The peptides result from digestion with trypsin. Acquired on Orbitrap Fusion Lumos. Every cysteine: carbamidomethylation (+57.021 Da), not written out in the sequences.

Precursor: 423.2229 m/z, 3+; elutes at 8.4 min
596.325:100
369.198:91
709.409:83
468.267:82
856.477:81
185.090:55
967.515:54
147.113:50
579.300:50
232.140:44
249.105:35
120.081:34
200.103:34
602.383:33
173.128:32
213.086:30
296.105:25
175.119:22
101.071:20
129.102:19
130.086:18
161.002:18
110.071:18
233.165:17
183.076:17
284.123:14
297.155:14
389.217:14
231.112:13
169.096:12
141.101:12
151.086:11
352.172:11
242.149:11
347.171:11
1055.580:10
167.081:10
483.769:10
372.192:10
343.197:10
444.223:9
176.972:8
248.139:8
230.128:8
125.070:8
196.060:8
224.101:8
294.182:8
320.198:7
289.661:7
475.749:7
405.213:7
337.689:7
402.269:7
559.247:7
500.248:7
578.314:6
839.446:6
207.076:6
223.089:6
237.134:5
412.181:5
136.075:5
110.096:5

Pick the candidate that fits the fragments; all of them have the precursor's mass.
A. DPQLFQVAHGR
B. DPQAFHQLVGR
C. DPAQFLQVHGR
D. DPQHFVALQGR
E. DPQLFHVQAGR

Answer: C (DPAQFLQVHGR). The matched b and y ions number 5 for A, 8 for B, 12 for C, 4 for D and 4 for E.

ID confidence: firm, 99%
Peaks accounted for:
mz,ion
101.071,immonium Q
110.071,immonium H
120.081,immonium F
141.101,int. PA-28
169.096,int. PA
175.119,y1
185.090,a2
200.103,int. AQ
213.086,b2
232.140,y2
237.134,int. VH
242.149,int. LQ
284.123,b3
297.155,int. PAQ
347.171,int. AQF
352.172,y3-17
369.198,y3
389.217,int. QFL
412.181,b4
444.223,int. PAQF
468.267,y4
559.247,b5
579.300,y5-17
596.325,y5
709.409,y6
839.446,y7-17
856.477,y7
967.515,y8-17
1055.580,y9